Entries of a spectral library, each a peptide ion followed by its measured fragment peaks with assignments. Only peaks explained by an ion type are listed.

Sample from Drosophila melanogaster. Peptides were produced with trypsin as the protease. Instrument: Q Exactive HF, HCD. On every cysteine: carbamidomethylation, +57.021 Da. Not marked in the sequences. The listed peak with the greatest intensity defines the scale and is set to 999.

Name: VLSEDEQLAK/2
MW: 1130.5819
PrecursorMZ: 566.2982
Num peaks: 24
84.045 97 imm E-H2O
84.082 218 imm K-NH3
86.097 812 imm L/I
88.040 38 imm D
101.071 23 imm Q
102.055 39 imm E
129.103 306 y1-H2O
130.087 182 y1-NH3
147.113 324 y1
185.165 999 a2
201.124 73 y2-NH3
213.160 252 b2
218.150 116 y2
331.235 101 y3
332.108 24 internal SED
373.137 88 internal DEQ
459.291 38 y4
460.223 30 y8^2
557.783 23 precursor-NH3^2
588.336 89 y5
703.363 133 y6
832.406 104 y7
919.438 721 y8
1032.531 43 y9
P(correct): 99%

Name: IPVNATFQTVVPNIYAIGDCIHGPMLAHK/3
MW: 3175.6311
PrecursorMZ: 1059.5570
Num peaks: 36
266.162 128 y2-H2O
284.171 224 y2
311.171 381 internal PVN
325.187 655 internal PNI
355.207 74 y3
382.210 316 internal PVNA
424.257 243 b4
467.297 111 a5
483.258 125 internal PVNAT
495.290 108 b5
559.287 314 internal PNIYA
578.327 68 b6-H2O
668.323 79 y12^2
668.825 84 y12^2 isotope
696.376 106 y6
724.860 81 y13^2
753.408 634 y7
760.392 67 y14^2
871.474 132 b8
890.470 426 y8
954.508 85 b9-H2O
1004.005 582 y18^2
1053.539 385 y19^2
1054.567 91 b10-NH3
1071.581 258 b10
1153.614 251 y21^2
1163.574 265 y10
1170.646 652 b11
1209.109 122 y22-NH3^2
1278.600 119 y11
1317.621 90 y12-H2O
1335.628 999 y12
1448.723 414 y13
1519.757 403 y14
1682.833 397 y15
2006.998 688 y18
P(correct): 98%

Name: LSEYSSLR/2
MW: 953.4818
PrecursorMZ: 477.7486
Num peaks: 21
84.045 155 imm E-H2O
86.097 999 imm L/I
102.055 171 imm E
136.076 106 imm Y
158.093 19 y1-NH3
173.129 218 a2
175.120 178 y1
183.113 106 b2-H2O
189.088 29 internal SE-CO
199.072 77 internal SE-H2O
201.123 164 b2
217.082 20 internal SE
288.203 18 y2
312.156 57 b3-H2O
330.169 19 b3
375.235 61 y3
462.267 240 y4
608.308 19 y5-NH3
625.330 362 y5
754.372 211 y6
841.410 195 y7
P(correct): 99%

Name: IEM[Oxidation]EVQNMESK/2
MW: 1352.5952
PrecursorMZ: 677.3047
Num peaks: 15
101.071 140 imm Q
102.055 134 imm E
129.103 999 y1-H2O
130.086 250 y1-NH3
147.113 604 y1
215.139 731 a2
234.145 576 y2
243.135 483 b2
363.189 197 y3
608.277 261 y5
719.310 159 y6-NH3
736.330 543 y6
835.390 237 y7
964.435 200 y8
1111.463 137 y9
P(correct): 99%

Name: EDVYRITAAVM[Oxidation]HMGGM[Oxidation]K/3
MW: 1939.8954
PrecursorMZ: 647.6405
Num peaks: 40
136.076 239 imm Y
147.113 241 y1
227.066 161 b2-H2O
245.077 239 b2
306.649 126 y6-CH4SO^2
338.648 222 y6^2
344.193 341 y4-CH4SO
380.167 239 y7-CH4SO^2
408.191 356 y4
412.167 115 y7^2
430.217 166 b7-H2O^2
465.740 53 b8-H2O^2
475.234 405 y5-CH4SO
510.262 120 b9^2
539.231 372 y5
612.293 397 y6-CH4SO
626.311 239 precursor-CH4SO^3
626.640 324 precursor-CH4SO^3 isotope
645.300 93 b5-H2O
663.311 98 b5
676.287 409 y6
701.843 50 b12^2
758.378 98 b6-H2O
759.331 479 y7-CH4SO
767.371 112 b13^2
823.330 146 y7
824.380 108 b15^2
859.420 130 b7-H2O
877.447 99 b7
889.402 52 b16-NH3^2
929.438 50 y9-CH4SO
930.475 187 b8-H2O
948.481 298 b8
991.520 180 a9
1001.508 308 b9-H2O
1019.517 999 b9
1100.577 97 b10-H2O
1118.589 424 b10
1201.625 156 b11-CH4SO
1265.617 202 b11
P(correct): 99%

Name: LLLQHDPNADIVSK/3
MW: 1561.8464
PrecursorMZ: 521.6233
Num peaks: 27
110.072 388 imm H
129.103 410 y1-H2O
130.086 179 y1-NH3
147.113 314 y1
199.181 999 a2
215.139 105 y4-NH3^2
216.134 92 y2-H2O
227.176 299 b2
234.145 386 y2
315.202 121 y3-H2O
333.215 209 y3
379.207 122 internal LQH
398.168 112 internal DPNA
446.297 124 y4
494.233 222 internal LQHD
511.252 51 internal PNADI
548.276 293 y10^2
561.323 116 y5
603.301 97 y11-H2O^2
607.322 122 b11-NH3^2
632.363 113 y6
668.844 107 y12^2
729.374 145 y7-NH3
817.457 102 b7
843.458 562 y8
958.493 196 y9
1095.548 139 y10
P(correct): 99%